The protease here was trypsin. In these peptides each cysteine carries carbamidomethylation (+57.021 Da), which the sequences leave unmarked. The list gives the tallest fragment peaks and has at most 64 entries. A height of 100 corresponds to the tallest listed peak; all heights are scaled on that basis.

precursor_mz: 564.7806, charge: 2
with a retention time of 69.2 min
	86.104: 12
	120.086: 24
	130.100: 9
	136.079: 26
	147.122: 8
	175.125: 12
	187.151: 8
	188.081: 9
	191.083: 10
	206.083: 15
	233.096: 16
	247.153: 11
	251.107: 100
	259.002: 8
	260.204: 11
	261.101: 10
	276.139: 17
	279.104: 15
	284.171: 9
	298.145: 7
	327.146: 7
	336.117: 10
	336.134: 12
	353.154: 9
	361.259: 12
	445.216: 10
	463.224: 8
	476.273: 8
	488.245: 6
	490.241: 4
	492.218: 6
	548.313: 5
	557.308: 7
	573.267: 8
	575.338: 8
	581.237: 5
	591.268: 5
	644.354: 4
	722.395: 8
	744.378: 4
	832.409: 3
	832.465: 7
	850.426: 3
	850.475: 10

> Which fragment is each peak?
{"251.107": "a2", "276.139": "internal GAF", "279.104": "b2", "260.204": "y2", "336.117": "b3", "850.475": "y8", "463.224": "internal FVDT", "476.273": "y4", "575.338": "y5", "722.395": "y6", "557.308": "y5-H2O", "832.465": "y8-H2O"}

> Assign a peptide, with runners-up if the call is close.
DYGAFVDTIK
Conf.: very strong

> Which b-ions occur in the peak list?
b2 and b3.

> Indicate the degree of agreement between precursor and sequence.
Using the theoretical m/z of 564.7822, one obtains an error of -2.9 ppm.

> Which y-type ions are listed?
y2, y4, y5, y6 and y8.